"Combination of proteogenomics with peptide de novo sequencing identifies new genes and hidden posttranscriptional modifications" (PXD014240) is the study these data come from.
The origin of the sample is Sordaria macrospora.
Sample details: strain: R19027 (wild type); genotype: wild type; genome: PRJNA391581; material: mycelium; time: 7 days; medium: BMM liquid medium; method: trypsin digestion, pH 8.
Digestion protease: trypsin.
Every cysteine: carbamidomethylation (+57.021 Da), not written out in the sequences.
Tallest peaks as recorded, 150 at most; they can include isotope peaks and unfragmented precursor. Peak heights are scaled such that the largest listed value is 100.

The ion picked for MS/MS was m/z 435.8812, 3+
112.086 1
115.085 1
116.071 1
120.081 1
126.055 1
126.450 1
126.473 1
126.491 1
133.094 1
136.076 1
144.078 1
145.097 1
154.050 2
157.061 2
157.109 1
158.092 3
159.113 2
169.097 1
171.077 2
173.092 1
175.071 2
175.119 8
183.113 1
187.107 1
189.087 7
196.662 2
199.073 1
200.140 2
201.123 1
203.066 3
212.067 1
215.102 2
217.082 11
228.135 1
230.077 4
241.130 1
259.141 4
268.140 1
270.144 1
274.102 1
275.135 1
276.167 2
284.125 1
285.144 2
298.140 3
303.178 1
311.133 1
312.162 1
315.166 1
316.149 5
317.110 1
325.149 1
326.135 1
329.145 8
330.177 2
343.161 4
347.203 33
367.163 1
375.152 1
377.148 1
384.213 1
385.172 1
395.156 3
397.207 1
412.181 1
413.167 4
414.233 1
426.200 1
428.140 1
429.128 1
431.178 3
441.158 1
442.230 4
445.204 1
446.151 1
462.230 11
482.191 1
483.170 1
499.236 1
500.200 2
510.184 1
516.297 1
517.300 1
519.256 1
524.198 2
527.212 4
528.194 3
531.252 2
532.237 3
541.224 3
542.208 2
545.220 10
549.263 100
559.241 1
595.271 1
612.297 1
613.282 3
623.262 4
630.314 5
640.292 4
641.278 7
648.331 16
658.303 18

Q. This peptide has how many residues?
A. The peptide is 12 residues long.

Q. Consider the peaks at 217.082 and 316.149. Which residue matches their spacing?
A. Gap 99.067: valine (V), residue mass 99.068.

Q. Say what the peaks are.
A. 175.119 y1 +R | 276.167 y2 +T | 347.203 y3 +A | 462.230 y4 +D | 549.263 y5 +S | 275.135 y5++ | 648.331 y6 +V | 217.082 b2 +SE | 316.149 b3 +V | 431.178 b4 +D | 545.220 b5 +N | 658.303 b6 +L | 157.109 y1-H2O | 158.092 y1-NH3 | 259.141 y2-NH3 | 330.177 y3-NH3 | 445.204 y4-NH3 | 531.252 y5-H2O | 532.237 y5-NH3 | 630.314 y6-H2O | 199.073 b2-H2O | 298.140 b3-H2O | 413.167 b4-H2O | 527.212 b5-H2O | 528.194 b5-NH3 | 640.292 b6-H2O | 641.278 b6-NH3 | 189.087 a2 | 145.097 internal AT-CO | 159.113 internal VS-CO | 169.097 internal VS-H2O | 173.092 internal AT | 175.071 internal SD-CO | 187.107 internal VS | 200.140 internal NL-CO | 203.066 internal SD | 215.102 internal VD | 228.135 internal NL | 230.077 internal DN | 274.102 internal SDA | 329.145 internal VDN | 343.161 internal DNL | 375.152 internal SDAT | 414.233 internal NLVS | 442.230 internal VDNL | 112.086 immonium R-NH3

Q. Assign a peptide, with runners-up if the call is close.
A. SEVDNLVSDATR
Confidence: 0.99

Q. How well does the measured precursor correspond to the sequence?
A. A theoretical m/z of 435.8809 puts the error at +0.7 ppm.

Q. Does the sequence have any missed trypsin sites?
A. Missed sites: 0.

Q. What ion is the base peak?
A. The identity of the m/z 549.263 peak is y5: the last 5 residues (SDATR), charge 1+.

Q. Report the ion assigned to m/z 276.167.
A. Ion y2 is the peak at m/z 276.167: the last 2 residues (TR), charge 1+.